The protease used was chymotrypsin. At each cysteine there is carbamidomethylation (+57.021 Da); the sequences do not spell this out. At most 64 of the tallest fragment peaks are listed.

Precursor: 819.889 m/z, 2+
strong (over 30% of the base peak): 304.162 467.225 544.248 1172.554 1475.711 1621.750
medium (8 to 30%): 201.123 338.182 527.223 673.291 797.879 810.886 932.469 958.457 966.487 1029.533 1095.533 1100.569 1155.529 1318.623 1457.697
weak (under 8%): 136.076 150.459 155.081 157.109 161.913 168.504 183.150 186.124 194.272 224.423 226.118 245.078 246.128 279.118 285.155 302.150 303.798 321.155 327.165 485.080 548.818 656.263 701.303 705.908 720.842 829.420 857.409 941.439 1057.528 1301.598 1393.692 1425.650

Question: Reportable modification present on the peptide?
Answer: No, none to report.

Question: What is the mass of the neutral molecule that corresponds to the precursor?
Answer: Evaluating 2 × (m/z − 1.00728) gives 1637.763 Da.

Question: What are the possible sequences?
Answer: RGNTDEIATVDERY
Match probability: 0.99

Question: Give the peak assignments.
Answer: 338.18 y(2); 467.23 y(3); 966.49 y(8); 1095.53 y(9); 1425.65 y(12); 544.25 b(5); 673.29 b(6); 857.41 b(8); 958.46 b(9); 1057.53 b(10); 1172.55 b(11); 1301.60 b(12); 1457.70 b(13); 321.16 y(2)-NH3; 527.22 b(5)-NH3; 656.26 b(6)-NH3; 941.44 b(9)-NH3; 1155.53 b(11)-NH3; 720.84 b(13)-NH3++; 829.42 a(8); 1029.53 a(10); 810.89 precursor-H2O++; 201.12 TV internal; 245.08 DE internal; 136.08 Y immonium

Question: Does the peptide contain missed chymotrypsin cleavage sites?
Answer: None were missed.